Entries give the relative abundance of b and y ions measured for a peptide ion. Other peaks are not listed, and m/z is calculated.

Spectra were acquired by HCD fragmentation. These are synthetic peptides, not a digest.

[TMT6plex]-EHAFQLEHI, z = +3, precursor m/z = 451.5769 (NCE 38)
132.102 6 y(1)
248.639 86 b(2)^2
269.161 58 y(2)
284.158 31 b(3)^2
357.692 20 b(4)^2
359.213 71 b(1)
398.203 12 y(3)
421.722 57 b(5)^2
478.264 5 b(6)^2
496.272 100 b(2)
511.287 8 y(4)
567.309 50 b(3)
611.314 2 b(8)^2
639.346 3 y(5)
714.377 27 b(4)
786.414 4 y(6)
842.436 13 b(5)
955.520 3 b(6)
1084.562 3 b(7)

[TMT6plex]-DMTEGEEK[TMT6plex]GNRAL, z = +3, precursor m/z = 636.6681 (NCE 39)
132.102 15 y(1)
203.139 11 y(2)
345.197 100 b(1)
444.285 37 y(6)^2
476.238 29 b(2)
508.806 32 y(7)^2
530.305 21 y(5)
573.327 8 y(8)^2
577.285 40 b(3)
601.838 51 y(9)^2
666.359 11 y(10)^2
689.850 27 b(8)^2
706.328 45 b(4)
716.883 33 y(11)^2
718.361 12 b(9)^2
763.349 25 b(5)
775.382 37 b(10)^2
782.404 50 y(12)^2
892.392 25 b(6)
1021.435 11 b(7)

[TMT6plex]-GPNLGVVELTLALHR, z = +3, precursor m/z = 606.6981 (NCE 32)
175.119 19 y(1)
287.192 1 b(1)
305.195 2 y(5)^2
312.178 15 y(2)
355.719 6 y(6)^2
412.261 10 y(7)^2
425.262 24 y(3)
476.782 8 y(8)^2
496.299 49 y(4)
498.287 43 b(3)
526.317 14 y(9)^2
575.851 3 y(10)^2
609.383 41 y(5)
611.371 12 b(4)
668.393 93 b(5)
710.431 74 y(6)
766.451 7 y(14)^2
767.461 100 b(6)
822.488 2 b(14)^2
823.515 42 y(7)
866.530 21 b(7)
952.557 45 y(8)
995.572 25 b(8)
1051.626 23 y(9)
1108.656 2 b(9)
1150.694 2 y(10)
1207.716 2 y(11)
1209.704 1 b(10)

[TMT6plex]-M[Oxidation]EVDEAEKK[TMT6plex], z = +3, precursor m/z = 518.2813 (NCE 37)
252.689 19 y(2)^2
317.210 8 y(3)^2
352.729 20 y(4)^2
376.276 100 y(1)
377.206 4 b(1)
417.250 29 y(5)^2
474.764 3 y(6)^2
504.371 52 y(2)
506.248 11 b(2)
524.298 4 y(7)^2
588.819 4 y(8)^2
605.317 8 b(3)
633.413 28 y(3)
704.450 10 y(4)
720.344 20 b(4)
833.493 3 y(5)
849.386 13 b(5)
920.423 6 b(6)
948.520 3 y(6)
1049.466 3 b(7)

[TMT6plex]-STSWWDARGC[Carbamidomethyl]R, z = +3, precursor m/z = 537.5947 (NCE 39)
175.119 9 y(1)
274.640 3 y(4)^2
310.158 100 y(5)^2
317.202 4 b(1)
335.150 2 y(2)
367.672 2 y(6)^2
392.171 15 y(3)
418.250 9 b(2)
460.711 1 y(7)^2
505.282 26 b(3)
553.751 2 y(8)^2
597.267 1 y(9)^2
610.307 1 b(8)^2
619.309 3 y(5)
647.791 3 y(10)^2
691.361 12 b(4)
734.336 1 y(6)
877.441 2 b(5)
992.468 10 b(6)

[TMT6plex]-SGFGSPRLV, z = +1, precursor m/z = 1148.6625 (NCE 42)
231.170 4 y(2)
317.202 56 b(1)
374.224 77 b(2)
387.271 4 y(3)
484.324 33 y(4)
521.292 83 b(3)
571.356 4 y(5)
578.314 100 b(4)
628.378 6 y(6)
665.346 65 b(5)
832.468 5 y(8)
918.500 9 b(7)
1031.583 7 b(8)

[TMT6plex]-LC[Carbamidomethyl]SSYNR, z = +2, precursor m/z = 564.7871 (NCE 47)
175.119 100 y(1)
289.162 9 y(2)
343.254 41 b(1)
452.225 9 y(3)
503.285 39 b(2)
539.257 6 y(4)
590.317 33 b(3)
626.289 11 y(5)
677.349 50 b(4)
786.320 12 y(6)
840.412 6 b(5)
954.455 12 b(6)

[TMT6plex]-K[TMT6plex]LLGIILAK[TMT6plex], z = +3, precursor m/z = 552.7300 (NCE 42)
294.218 28 b(1)^2
350.760 31 b(2)^2
376.276 54 y(1)
407.302 39 b(3)^2
435.812 100 b(4)^2
447.313 67 y(2)
492.355 69 b(5)^2
548.897 48 b(6)^2
560.397 52 y(3)
587.428 13 b(1)
605.439 17 b(7)^2
640.957 3 b(8)^2
673.481 28 y(4)
700.512 7 b(2)
786.565 6 y(5)
813.596 5 b(3)
843.586 17 y(6)
870.618 16 b(4)
956.671 9 y(7)
983.702 12 b(5)
1069.755 4 y(8)
1096.786 5 b(6)

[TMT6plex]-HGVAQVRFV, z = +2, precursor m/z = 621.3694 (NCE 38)
118.086 2 y(1)
265.155 25 y(2)
297.682 13 b(4)^2
361.711 66 b(5)^2
367.229 67 b(1)
411.245 11 b(6)^2
421.256 10 y(3)
424.251 27 b(2)
489.296 83 b(7)^2
520.324 9 y(4)
523.319 42 b(3)
562.830 12 b(8)^2
594.356 46 b(4)
648.383 10 y(5)
719.420 26 y(6)
722.415 54 b(5)
818.488 13 y(7)
821.483 18 b(6)
875.510 100 y(8)

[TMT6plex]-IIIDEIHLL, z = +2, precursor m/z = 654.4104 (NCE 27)
245.186 2 y(2)
343.254 2 b(1)
382.245 12 y(3)
456.338 1 b(2)
495.329 4 y(4)
532.321 100 b(7)^2
588.863 55 b(8)^2
624.372 3 y(5)
684.449 6 b(4)
813.492 11 b(5)
926.576 24 b(6)
1063.635 2 b(7)

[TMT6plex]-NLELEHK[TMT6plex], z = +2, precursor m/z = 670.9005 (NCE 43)
344.213 78 b(1)
376.276 71 y(1)
457.297 30 b(2)
513.335 79 y(2)
586.340 100 b(3)
642.377 24 y(3)
699.424 41 b(4)
755.461 20 y(4)
828.466 56 b(5)
884.504 11 y(5)
965.525 8 b(6)
997.588 7 y(6)